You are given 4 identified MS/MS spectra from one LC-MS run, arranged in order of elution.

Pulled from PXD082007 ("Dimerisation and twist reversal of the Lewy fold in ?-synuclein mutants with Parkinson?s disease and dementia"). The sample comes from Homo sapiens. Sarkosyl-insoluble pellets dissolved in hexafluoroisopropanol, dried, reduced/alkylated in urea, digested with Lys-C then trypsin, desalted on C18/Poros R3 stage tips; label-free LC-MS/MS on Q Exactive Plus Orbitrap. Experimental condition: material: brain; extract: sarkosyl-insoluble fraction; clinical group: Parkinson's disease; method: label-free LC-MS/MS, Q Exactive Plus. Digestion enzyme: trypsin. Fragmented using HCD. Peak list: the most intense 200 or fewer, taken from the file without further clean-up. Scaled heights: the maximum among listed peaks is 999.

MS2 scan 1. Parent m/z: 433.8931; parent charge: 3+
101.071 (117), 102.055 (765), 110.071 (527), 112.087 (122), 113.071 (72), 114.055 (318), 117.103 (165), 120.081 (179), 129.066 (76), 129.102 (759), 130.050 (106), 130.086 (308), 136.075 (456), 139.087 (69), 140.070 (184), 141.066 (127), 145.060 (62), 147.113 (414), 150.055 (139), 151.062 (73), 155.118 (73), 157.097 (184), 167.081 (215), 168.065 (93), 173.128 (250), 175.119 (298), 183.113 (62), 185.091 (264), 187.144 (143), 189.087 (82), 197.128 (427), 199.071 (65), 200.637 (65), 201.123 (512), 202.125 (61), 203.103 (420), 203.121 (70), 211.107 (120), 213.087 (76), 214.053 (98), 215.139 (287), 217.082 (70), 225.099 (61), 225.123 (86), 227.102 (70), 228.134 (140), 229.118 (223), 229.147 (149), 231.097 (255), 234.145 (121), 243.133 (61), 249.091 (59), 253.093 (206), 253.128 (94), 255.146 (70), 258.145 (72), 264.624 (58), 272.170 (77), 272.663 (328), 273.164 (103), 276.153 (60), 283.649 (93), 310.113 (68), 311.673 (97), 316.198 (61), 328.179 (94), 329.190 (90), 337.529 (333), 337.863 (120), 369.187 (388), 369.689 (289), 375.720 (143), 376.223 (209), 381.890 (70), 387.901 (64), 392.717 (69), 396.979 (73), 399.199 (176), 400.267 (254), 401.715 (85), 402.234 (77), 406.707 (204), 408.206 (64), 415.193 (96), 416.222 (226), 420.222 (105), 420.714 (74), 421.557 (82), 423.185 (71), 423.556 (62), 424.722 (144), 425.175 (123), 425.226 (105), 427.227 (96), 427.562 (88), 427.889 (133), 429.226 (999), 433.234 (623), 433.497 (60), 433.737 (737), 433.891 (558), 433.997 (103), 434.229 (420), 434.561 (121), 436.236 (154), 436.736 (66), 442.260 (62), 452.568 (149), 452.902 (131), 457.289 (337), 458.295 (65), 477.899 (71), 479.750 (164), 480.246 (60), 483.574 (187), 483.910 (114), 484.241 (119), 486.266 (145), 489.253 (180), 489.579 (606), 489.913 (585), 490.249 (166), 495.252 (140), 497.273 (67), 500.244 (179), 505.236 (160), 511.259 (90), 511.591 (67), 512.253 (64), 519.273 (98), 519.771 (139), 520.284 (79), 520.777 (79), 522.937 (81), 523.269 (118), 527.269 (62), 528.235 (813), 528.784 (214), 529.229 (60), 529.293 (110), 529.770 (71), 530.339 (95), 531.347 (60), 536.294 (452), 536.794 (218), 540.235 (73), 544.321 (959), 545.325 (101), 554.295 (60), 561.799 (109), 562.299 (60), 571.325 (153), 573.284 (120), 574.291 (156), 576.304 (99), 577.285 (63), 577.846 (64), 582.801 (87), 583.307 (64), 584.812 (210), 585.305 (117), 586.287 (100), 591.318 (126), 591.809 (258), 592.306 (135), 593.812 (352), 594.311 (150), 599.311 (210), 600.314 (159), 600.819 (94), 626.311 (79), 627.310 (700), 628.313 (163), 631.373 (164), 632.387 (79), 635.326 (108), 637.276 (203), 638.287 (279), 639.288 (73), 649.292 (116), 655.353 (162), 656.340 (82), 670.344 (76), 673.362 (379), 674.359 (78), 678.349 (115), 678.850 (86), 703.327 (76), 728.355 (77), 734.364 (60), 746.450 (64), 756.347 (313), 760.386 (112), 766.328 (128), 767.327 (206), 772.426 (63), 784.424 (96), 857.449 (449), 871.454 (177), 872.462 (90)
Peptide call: [+42.0106]-AEREVESGPRK, probability 99%
Formula: C53H90N18O20; Bonds covered: 9 of 10; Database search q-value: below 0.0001; Source protein: Zinc finger MYM-type protein 4 (ZMYM4, Q5VZL5); Stretches of unproven order: P9-R10
Peaks accounted for:
imm E: 102.055
imm R-NH3: 112.087
b1: 114.055
y1-H2O: 129.102
y1-NH3: 130.086
y1: 147.113
y3²⁺: 200.637
y4²⁺: 229.147
b4²⁺: 264.624
y5²⁺: 272.663
y5²⁺ iso1: 273.164
y6-H2O²⁺: 328.179
b3: 399.199
y3: 400.267
internal-ERE: 415.193
precursor-H2O³⁺: 427.889
precursor³⁺: 433.891
precursor³⁺ iso1: 434.229
precursor³⁺ iso2: 434.561
y4: 457.289
y4 iso1: 458.295
a4: 500.244
y9-H2O²⁺: 520.284
b4: 528.235
y9²⁺: 529.293
y5: 544.321
y5 iso1: 545.325
b10²⁺: 577.285
y10-H2O²⁺: 584.812
y10-NH3²⁺: 585.305
y10²⁺: 593.812
y10²⁺ iso1: 594.311
a5: 599.311
a5 iso1: 600.314
b5: 627.310
b5 iso1: 628.313
y6-H2O: 655.353
y6-NH3: 656.340
y6: 673.362
y6 iso1: 674.359
a6: 728.355
b6: 756.347
y7: 772.426

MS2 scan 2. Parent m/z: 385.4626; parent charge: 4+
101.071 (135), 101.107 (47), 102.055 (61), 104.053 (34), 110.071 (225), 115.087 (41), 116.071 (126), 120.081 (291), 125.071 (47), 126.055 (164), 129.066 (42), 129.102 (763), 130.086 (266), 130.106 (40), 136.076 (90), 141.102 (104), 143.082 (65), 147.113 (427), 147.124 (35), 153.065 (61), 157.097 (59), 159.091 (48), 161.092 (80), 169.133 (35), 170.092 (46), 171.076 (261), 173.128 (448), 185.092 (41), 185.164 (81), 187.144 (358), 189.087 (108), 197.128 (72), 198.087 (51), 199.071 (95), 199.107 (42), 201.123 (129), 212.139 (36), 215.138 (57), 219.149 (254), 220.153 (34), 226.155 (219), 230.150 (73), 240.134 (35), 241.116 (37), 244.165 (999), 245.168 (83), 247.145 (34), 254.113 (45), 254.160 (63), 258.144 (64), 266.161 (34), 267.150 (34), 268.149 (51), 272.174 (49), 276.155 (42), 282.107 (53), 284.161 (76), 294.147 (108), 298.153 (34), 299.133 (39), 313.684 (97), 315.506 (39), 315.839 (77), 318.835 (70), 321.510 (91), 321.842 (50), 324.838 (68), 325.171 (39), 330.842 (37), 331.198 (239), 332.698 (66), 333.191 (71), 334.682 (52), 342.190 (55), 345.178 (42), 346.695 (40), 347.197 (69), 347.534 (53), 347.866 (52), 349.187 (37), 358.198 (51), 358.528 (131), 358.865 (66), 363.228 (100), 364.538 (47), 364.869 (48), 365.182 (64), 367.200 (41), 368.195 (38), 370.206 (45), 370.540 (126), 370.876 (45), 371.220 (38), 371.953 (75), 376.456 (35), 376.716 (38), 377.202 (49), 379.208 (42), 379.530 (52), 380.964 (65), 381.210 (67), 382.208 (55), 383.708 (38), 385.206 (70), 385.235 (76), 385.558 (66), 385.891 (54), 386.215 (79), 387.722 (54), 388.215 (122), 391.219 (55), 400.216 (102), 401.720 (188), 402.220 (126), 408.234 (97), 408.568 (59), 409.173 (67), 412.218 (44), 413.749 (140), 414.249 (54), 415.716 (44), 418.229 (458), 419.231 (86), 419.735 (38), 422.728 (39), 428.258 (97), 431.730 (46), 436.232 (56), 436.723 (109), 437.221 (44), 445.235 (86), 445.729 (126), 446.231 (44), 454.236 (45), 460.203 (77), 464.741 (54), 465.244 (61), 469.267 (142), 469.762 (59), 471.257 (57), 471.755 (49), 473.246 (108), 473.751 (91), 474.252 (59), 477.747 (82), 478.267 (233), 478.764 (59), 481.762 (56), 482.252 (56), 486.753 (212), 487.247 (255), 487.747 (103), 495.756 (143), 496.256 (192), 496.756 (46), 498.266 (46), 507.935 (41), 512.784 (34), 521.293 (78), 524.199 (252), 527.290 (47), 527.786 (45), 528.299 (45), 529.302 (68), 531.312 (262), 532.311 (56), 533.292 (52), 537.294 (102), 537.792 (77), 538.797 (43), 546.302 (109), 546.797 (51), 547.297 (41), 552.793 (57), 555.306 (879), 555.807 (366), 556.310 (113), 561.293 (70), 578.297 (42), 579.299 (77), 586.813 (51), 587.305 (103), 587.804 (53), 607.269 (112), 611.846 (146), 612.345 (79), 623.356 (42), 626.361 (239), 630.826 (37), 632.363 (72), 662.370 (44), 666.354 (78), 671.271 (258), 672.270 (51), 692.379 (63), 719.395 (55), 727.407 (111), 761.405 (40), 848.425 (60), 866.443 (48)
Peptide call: QSTLPRHSTLSSPK, probability 99%
Formula: C65H111N21O22; Bonds covered: 10 of 13; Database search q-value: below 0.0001; Source protein: Pleckstrin homology domain-containing family A member 5 (PLEKHA5, Q9HAU0); Stretches of unproven order: Q1-S2, P5-H7
Peaks accounted for:
a1: 101.071
imm K: 101.107
imm H: 110.071
y1-H2O: 129.102
y1-NH3: 130.086
y1-H2O iso1: 130.106
y1: 147.113
y3-H2O²⁺: 157.097
b2-H2O: 198.087
b2-NH3: 199.071
y2-H2O: 226.155
y2: 244.165
y2 iso1: 245.168
y5²⁺: 266.161
b3-H2O: 299.133
y3: 331.198
b6-H2O²⁺: 333.191
y10³⁺: 370.540
y10³⁺ iso1: 370.876
precursor-H2O⁴⁺: 380.964
precursor-NH3⁴⁺: 381.210
internal-LSSP: 385.206
internal-PRH: 391.219
y4-H2O: 400.216
b7-H2O²⁺: 401.720
b7-H2O²⁺ iso1: 402.220
y11³⁺: 408.234
y11³⁺ iso1: 408.568
b4-H2O: 412.218
y4: 418.229
y4 iso1: 419.231
b8-H2O²⁺: 445.235
b8-NH3²⁺: 445.729
b8-NH3²⁺ iso1: 446.231
b8²⁺: 454.236
b9-H2O²⁺: 495.756
b9-NH3²⁺: 496.256
b9-NH3²⁺ iso1: 496.756
y9-NH3²⁺: 498.266
y5: 531.312
y5 iso1: 532.311
y10-H2O²⁺: 546.302
y10-NH3²⁺: 546.797
y10-NH3²⁺ iso1: 547.297
b10-NH3²⁺: 552.793
y10²⁺: 555.306
y10²⁺ iso1: 555.807
y10²⁺ iso2: 556.310
internal-PRHST: 579.299
y11²⁺: 611.846
y11²⁺ iso1: 612.345
y6: 632.363
y12²⁺: 662.370
b6-NH3: 666.354
internal-PRHSTL: 692.379
y7: 719.395

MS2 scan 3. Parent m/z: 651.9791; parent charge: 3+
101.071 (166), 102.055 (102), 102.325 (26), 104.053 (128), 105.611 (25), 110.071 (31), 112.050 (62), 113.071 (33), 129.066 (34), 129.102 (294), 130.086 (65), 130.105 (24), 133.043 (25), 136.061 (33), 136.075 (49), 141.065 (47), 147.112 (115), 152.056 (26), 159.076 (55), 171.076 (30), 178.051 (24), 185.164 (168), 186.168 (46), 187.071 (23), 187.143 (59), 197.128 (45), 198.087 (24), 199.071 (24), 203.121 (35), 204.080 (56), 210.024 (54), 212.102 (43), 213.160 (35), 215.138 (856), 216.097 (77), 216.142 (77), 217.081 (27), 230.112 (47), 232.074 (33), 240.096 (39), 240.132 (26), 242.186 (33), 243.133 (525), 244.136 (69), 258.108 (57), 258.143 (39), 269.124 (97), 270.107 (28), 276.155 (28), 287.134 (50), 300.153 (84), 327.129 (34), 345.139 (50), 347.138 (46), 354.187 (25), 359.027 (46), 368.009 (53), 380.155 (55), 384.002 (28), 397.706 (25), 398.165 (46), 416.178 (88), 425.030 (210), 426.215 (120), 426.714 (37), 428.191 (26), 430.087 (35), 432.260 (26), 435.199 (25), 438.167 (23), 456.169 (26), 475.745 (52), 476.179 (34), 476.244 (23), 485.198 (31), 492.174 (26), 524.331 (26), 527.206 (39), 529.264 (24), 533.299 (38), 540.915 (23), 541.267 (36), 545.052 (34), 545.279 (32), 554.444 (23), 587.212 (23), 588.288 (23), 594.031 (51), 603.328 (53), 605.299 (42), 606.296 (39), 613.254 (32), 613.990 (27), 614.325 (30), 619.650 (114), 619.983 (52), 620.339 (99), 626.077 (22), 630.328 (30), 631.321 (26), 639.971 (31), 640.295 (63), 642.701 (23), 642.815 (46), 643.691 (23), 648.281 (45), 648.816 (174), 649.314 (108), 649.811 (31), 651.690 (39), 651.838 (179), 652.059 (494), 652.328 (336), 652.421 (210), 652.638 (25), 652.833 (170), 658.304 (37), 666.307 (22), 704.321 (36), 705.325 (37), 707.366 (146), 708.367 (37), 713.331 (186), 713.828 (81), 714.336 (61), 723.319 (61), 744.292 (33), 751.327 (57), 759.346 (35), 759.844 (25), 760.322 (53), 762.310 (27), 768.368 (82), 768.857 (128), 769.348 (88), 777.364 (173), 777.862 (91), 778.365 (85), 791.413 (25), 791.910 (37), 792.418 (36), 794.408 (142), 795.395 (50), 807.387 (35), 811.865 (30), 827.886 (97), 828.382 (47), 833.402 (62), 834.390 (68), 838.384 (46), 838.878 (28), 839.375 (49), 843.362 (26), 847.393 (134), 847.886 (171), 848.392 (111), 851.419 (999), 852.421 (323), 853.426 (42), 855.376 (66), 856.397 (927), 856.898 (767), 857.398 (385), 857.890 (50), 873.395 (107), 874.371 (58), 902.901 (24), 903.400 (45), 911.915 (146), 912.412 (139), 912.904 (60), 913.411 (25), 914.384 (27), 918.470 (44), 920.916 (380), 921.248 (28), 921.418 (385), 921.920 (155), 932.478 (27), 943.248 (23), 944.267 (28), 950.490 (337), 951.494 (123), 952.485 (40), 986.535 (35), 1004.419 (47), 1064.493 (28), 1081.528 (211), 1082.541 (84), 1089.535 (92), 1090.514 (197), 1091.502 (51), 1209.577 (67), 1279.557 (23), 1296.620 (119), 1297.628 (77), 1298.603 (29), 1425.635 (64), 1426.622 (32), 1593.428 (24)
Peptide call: IEGTQESQMVGSSSTREK, probability 99%
Formula: C77H132N24O33S; Bonds covered: 17 of 17; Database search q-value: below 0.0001; Source protein: Inactive tyrosine-protein kinase PEAK1 (PEAK1, Q9H792); Stretches of unproven order: none
Peaks accounted for:
imm Q: 101.071
imm E: 102.055
imm M: 104.053
y1-H2O: 129.102
y1-NH3: 130.086
y1-H2O iso1: 130.105
internal-GT-H2O: 141.065
y1: 147.112
internal-GT: 159.076
internal-EG: 187.071
internal-SQ-H2O: 198.087
internal-ES-H2O: 199.071
internal-TQ-H2O: 212.102
a2: 215.138
internal-SQ: 216.097
a2 iso1: 216.142
internal-ES: 217.081
internal-TQ: 230.112
internal-QE-H2O: 240.096
b2: 243.133
b2 iso1: 244.136
internal-QE: 258.108
y2-H2O: 258.143
internal-GTQ-H2O: 269.124
y2: 276.155
internal-GTQ: 287.134
b3: 300.153
internal-QES-H2O: 327.129
internal-QES: 345.139
internal-SQM: 347.138
y6²⁺: 354.187
y7²⁺: 397.706
internal-EGTQ: 416.178
y8²⁺: 426.215
y8²⁺ iso1: 426.714
y3: 432.260
y9²⁺: 475.745
internal-ESQM: 476.179
y9²⁺ iso1: 476.244
b5: 529.264
y4: 533.299
y10²⁺: 541.267
y11²⁺: 605.299
y5: 620.339
b6-H2O: 640.295
y12²⁺: 648.816
y12²⁺ iso1: 649.314
y12²⁺ iso2: 649.811
b6: 658.304
y13-H2O²⁺: 704.321
y6: 707.366
y6 iso1: 708.367
y13²⁺: 713.331
y13²⁺ iso1: 713.828
y13²⁺ iso2: 714.336
y14-H2O²⁺: 768.368
y14-NH3²⁺: 768.857
y14²⁺: 777.364
y14²⁺ iso1: 777.862
y14²⁺ iso2: 778.365
y7: 794.408
y15²⁺: 827.886
y15²⁺ iso1: 828.382
y8-H2O: 833.402
y8-NH3: 834.390
y16-H2O²⁺: 847.393
y16-NH3²⁺: 847.886
y16-NH3²⁺ iso1: 848.392
y8: 851.419
y8 iso1: 852.421
y8 iso2: 853.426
b8-H2O: 855.376
y16²⁺: 856.397
y16²⁺ iso1: 856.898
y16²⁺ iso2: 857.398
b8: 873.395
y17-H2O²⁺: 911.915
y17-H2O²⁺ iso1: 912.412
y17²⁺: 920.916
y17²⁺ iso1: 921.418
y17²⁺ iso2: 921.920
y9-H2O: 932.478
y9: 950.490
y9 iso1: 951.494
b9: 1004.419
y10-NH3: 1064.493
y10: 1081.528
y11: 1209.577
y12: 1296.620
y12 iso1: 1297.628

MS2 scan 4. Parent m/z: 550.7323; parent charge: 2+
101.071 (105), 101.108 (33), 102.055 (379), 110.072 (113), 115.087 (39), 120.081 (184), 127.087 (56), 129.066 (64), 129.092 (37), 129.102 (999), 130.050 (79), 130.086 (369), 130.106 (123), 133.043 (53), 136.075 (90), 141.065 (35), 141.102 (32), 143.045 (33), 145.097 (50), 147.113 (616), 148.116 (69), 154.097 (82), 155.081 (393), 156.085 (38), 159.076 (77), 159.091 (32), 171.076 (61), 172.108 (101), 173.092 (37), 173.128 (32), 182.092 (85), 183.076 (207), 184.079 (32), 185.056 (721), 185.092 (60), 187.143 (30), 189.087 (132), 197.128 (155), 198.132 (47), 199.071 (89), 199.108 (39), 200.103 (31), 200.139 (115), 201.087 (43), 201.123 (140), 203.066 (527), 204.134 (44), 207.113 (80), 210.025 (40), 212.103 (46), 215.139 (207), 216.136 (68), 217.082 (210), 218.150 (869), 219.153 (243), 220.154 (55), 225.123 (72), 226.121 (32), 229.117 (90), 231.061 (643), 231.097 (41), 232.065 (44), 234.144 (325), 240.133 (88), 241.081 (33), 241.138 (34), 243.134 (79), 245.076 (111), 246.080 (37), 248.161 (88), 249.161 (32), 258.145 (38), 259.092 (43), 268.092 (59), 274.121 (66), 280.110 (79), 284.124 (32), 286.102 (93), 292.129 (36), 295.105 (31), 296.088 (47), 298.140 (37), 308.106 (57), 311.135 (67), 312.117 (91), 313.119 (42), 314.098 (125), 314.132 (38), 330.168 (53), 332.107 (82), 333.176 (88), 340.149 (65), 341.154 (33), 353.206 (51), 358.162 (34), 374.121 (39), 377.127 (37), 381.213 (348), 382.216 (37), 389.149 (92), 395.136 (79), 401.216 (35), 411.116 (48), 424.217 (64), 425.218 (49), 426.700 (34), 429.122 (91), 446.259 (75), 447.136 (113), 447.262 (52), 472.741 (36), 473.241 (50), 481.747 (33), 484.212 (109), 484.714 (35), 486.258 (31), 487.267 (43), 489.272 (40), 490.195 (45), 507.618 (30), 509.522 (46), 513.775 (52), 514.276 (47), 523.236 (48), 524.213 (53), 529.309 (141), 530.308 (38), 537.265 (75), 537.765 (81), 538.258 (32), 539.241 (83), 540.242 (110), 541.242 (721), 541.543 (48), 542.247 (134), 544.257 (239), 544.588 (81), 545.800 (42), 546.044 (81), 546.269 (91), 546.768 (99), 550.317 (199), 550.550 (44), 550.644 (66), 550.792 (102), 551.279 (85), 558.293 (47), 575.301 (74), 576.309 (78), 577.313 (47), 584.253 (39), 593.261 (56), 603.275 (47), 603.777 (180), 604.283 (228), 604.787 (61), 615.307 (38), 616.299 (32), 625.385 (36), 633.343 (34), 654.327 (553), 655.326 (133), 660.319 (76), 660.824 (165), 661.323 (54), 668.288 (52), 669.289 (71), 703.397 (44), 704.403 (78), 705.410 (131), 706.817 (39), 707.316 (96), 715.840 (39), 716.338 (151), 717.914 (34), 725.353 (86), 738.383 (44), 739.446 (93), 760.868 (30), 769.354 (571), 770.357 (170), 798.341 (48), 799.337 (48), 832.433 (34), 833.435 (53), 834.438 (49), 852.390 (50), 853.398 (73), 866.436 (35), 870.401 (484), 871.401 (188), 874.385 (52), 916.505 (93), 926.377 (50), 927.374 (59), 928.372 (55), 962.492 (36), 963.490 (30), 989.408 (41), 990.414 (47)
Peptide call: DDTDIC[+57.0215]FSK, probability 99%
Formula: C45H69N11O19S; Bonds covered: 7 of 8; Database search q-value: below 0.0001; Source protein: Ras-specific guanine nucleotide-releasing factor 2 (RASGRF2, O14827); Stretches of unproven order: none
Peaks accounted for:
imm K: 101.108
imm F: 120.081
y1-H2O: 129.102
y1-NH3: 130.086
y1-H2O iso1: 130.106
imm C(cam): 133.043
y1: 147.113
y1 iso1: 148.116
a2: 203.066
y2-H2O: 216.136
b2: 231.061
b2 iso1: 232.065
y2: 234.144
b3-H2O: 314.098
internal-TDI: 330.168
b3: 332.107
internal-C[+57.0215]FS-H2O: 377.127
y3: 381.213
y3 iso1: 382.216
internal-DIC[+57.0215]: 389.149
internal-C[+57.0215]FS: 395.136
y7-H2O²⁺: 426.700
b4-H2O: 429.122
b4: 447.136
y8-H2O²⁺: 484.212
y8-H2O²⁺ iso1: 484.714
internal-TDIC[+57.0215]: 490.195
y4-H2O: 523.236
y4-NH3: 524.213
y4: 541.242
y4 iso1: 542.247
y5: 654.327
y5 iso1: 655.326
y6: 769.354
y6 iso1: 770.357
y7-H2O: 852.390
y7: 870.401
y7 iso1: 871.401
Probable co-eluting peptide: QAELDEEEKEIDAK/3 at m/z 549.60, with b2 200.103, y2 218.150, y3 333.176, y4 446.259, y5 575.301, y6 703.397